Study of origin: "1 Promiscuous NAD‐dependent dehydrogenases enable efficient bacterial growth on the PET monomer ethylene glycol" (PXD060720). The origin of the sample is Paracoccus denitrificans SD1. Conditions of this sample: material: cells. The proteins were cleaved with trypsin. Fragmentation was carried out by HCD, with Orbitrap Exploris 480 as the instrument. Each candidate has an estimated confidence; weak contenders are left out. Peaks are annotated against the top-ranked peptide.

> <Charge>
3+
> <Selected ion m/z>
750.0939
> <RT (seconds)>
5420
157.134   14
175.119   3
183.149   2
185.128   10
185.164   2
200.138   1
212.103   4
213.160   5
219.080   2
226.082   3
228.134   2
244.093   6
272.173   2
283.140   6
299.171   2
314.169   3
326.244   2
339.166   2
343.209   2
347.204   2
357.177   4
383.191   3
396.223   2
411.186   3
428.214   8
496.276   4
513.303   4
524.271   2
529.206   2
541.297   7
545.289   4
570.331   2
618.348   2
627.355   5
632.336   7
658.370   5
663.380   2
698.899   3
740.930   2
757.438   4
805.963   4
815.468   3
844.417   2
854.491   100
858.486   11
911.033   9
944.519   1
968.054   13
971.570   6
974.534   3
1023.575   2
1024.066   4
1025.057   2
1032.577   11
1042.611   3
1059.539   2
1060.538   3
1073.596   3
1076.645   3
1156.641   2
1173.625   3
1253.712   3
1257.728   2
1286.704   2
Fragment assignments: 175.119 -> y1 +R, 347.204 -> y3 +AT, 632.336 -> y6 +GVE, 844.417 -> y8 +PD, 663.380 -> y12++, 698.899 -> y13++ +A, 805.963 -> y15++ +LT, 854.491 -> y16++ +P, 911.033 -> y17++ +L, 968.054 -> y18++ +N, 1032.577 -> y19++ +E, 185.128 -> b2 +AL, 314.169 -> b3 +E, 428.214 -> b4 +N, 541.297 -> b5 +L, 1023.575 -> y19-H2O++, 1024.066 -> y19-NH3++, 411.186 -> b4-NH3, 524.271 -> b5-NH3, 157.134 -> a2, 513.303 -> a5, 185.164 -> internal VI-CO, 200.138 -> internal NL-CO, 213.160 -> internal VI, 226.082 -> internal EN-H2O, 228.134 -> internal NL, 244.093 -> internal EN, 326.244 -> internal VIL, 339.166 -> internal LEN-H2O, 357.177 -> internal LEN
Call: ALENLPLTAVILRPDGVEATR (prob. 99%)
Modified residues: none; Calculated monoisotopic mass: 2247.2587 Da; Share of listed intensity explained: 70%; Bonds covered: 11 of 20; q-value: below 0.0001; Protein: Alpha-2-macroglobulin domain protein (Pden_2364, A1B4L0); Protein positions: 639-659; Species: Paracoccus denitrificans; Neutral mass: 2247.260 Da
Probable second peptide in the scan: DMPNALTVIAMAPR/2 at m/z 750.39, with 272.173 -> y2, 343.209 -> y3, 529.206 -> b5, 545.289 -> y5, 658.370 -> y6, 757.438 -> y7, 858.486 -> y8, 971.570 -> y9, 1042.611 -> y10